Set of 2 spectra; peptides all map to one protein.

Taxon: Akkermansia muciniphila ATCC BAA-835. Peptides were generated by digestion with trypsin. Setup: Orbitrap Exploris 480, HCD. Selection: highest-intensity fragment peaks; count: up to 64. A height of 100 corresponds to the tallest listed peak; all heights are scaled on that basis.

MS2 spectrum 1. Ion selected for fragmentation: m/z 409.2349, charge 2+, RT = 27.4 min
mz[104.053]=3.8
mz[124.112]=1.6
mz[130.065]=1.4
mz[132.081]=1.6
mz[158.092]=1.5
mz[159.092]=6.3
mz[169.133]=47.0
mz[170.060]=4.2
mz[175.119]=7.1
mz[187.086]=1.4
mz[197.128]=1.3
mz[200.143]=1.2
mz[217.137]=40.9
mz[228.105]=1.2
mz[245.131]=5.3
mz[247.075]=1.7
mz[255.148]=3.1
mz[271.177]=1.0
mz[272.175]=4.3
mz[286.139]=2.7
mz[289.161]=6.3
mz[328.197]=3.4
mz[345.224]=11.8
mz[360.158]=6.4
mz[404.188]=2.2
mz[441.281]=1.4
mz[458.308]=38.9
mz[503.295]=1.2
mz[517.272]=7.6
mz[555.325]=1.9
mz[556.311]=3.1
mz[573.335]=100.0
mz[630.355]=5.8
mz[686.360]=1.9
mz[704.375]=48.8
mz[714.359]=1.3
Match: LMDLGIR
Est. probability: 99%
Labelled peaks:
573.335,y5
704.375,y6
217.137,a2
458.308,y4
345.224,y3
175.119,y1
360.158,b3
245.131,b2
104.053,Imm-M
328.197,y3-17
556.311,y5-17
286.139,internal DLG
686.360,y6-18
555.325,y5-18
247.075,internal MD
158.092,y1-17
441.281,y4-17
271.177,y2-17

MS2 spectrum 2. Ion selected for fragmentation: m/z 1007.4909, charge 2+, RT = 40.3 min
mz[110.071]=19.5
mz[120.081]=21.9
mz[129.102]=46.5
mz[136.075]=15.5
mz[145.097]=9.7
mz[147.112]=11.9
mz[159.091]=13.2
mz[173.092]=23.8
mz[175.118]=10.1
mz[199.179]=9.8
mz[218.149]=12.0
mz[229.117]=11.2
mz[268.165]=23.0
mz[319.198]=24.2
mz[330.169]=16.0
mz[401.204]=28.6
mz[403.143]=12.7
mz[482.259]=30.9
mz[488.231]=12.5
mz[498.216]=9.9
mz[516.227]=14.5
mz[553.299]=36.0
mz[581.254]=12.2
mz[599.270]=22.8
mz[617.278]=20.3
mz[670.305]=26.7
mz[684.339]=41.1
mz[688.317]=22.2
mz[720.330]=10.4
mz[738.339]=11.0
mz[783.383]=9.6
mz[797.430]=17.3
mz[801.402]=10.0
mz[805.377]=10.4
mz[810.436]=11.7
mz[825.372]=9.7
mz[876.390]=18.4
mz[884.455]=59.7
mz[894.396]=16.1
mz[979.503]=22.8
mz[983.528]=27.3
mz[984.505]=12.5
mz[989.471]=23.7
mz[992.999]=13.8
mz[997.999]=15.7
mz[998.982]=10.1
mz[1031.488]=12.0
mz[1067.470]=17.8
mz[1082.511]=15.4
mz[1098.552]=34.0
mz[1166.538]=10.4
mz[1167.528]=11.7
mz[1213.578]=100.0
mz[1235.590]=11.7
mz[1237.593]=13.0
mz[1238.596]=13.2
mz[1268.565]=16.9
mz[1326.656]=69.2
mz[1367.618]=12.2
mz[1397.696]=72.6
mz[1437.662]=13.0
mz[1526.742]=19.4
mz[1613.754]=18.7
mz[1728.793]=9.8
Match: ATLDSEALDDVSIMAYTAK
Est. probability: 99%
Labelled peaks:
1213.578,y11
1397.696,y13
1326.656,y12
884.455,y8
129.102,y1-18
684.339,y6
553.299,y5
1098.552,y10
482.259,y4
401.204,b4
983.528,y9
670.305,b7-18
319.198,y3
173.092,b2
268.165,b3-18
599.270,b6-18
688.317,b7
617.278,b6
1526.742,y14
1613.754,y15
797.430,y7
330.169,internal TLD
136.075,Imm-Y
403.143,internal DSEA
488.231,b5
218.149,y2
147.112,y1
229.117,internal LD
998.982,precursor-17(2+)
801.402,b8
1728.793,y16
145.097,a2
783.383,b8-18

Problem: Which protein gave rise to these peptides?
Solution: Delta-aminolevulinic acid dehydratase (Amuc_1730, B2UMJ2).

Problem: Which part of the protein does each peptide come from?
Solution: LMDLGIR (67-73), ATLDSEALDDVSIMAYTAK (183-201).

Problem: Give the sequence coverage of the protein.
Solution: 26/331 residues (8%).